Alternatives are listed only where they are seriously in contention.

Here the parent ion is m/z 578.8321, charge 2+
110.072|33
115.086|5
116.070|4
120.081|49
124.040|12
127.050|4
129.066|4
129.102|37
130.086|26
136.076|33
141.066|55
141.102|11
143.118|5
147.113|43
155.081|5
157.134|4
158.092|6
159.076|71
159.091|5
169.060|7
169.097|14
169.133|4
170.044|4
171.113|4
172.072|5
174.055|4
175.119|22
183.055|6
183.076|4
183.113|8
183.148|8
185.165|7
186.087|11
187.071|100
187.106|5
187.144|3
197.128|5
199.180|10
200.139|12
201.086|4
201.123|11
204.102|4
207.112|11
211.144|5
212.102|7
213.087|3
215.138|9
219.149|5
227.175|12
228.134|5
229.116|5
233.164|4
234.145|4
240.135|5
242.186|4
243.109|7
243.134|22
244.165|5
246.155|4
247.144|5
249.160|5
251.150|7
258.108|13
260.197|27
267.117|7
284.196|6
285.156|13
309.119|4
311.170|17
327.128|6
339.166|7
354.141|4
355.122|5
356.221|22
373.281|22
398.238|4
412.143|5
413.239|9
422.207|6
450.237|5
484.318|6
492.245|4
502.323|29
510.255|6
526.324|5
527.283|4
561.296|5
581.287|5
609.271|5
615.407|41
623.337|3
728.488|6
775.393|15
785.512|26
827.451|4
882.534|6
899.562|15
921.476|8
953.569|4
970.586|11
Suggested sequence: GEANGLIELLK
Estimated confidence: 99%
PTMs: none | Theoretical neutral mass: 1155.6499 Da | Precursor error: -0.3 ppm | Observed mass: 1155.650 Da | Stretches of unproven order: G1-E2
Assignments: 129.102 [y1-H2O]; 130.086 [y1-NH3]; 147.113 [y1]; 159.076 [a2]; 169.060 [b2-H2O]; 187.071 [b2]; 242.186 [y2-H2O]; 243.109 [int ANG]; 258.108 [b3]; 260.197 [y2]; 284.196 [int GLI]; 285.156 [int NGL]; 354.141 [b4-H2O]; 355.122 [b4-NH3]; 373.281 [y3]; 398.238 [int NGLI]; 412.143 [b5-NH3]; 413.239 [int GLIE]; 502.323 [y4]; 615.407 [y5]; 728.488 [y6]; 785.512 [y7]; 882.534 [y8-NH3]; 899.562 [y8]; 953.569 [y9-NH3]; 970.586 [y9]

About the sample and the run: Species listed for the study: Spodoptera frugiperda and Trichoplusia ni. Recorded for this sample: strain: Sf21; material: cells; extract: tryptic peptides, high pH reversed-phase prefractionated; method: MaxQuant Andromeda peak list, HCD FTMS. Digestion enzyme: trypsin. Charge deconvolution was applied to those fragments whose charge was readable.